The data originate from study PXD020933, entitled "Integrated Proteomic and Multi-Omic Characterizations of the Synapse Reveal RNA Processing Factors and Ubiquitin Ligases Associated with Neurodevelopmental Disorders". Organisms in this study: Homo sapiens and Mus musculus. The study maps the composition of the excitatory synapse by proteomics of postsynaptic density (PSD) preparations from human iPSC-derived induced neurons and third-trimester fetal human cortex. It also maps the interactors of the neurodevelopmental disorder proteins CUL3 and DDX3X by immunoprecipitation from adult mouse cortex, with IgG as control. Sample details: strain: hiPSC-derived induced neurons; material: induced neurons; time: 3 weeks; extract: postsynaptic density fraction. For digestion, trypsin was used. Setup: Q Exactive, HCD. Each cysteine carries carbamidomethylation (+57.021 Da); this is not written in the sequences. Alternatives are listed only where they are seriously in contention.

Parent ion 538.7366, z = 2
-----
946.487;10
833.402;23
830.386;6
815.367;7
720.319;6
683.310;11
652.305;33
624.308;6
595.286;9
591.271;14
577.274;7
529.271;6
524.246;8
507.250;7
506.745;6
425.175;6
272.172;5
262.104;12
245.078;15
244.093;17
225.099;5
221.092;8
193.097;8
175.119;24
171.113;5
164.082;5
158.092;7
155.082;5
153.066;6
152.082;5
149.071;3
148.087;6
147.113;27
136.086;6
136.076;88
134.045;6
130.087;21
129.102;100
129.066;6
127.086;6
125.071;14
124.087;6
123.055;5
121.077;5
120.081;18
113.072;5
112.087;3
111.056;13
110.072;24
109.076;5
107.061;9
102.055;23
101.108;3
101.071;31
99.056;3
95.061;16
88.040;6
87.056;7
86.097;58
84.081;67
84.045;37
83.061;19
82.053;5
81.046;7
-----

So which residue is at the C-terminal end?
Aspartate, i.e. D.

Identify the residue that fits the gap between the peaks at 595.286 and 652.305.
The spacing comes out at 57.019. That corresponds to glycine (G), residue mass 57.021.

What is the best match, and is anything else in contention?
HSAEVAGYQD, probability 0.99

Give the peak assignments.
immonium E-H2O at 84.045, immonium D at 88.040, immonium Q at 101.071, immonium E at 102.055, immonium H at 110.072, y1 at 134.045, immonium Y at 136.076, b2 at 225.099, y2-H2O at 244.093, y2-NH3 at 245.078, y2 at 262.104, b4 at 425.175, b5 at 524.246, b6-H2O at 577.274, b6 at 595.286, a7 at 624.308, b7 at 652.305, b8 at 815.367

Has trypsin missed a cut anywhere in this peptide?
It has none.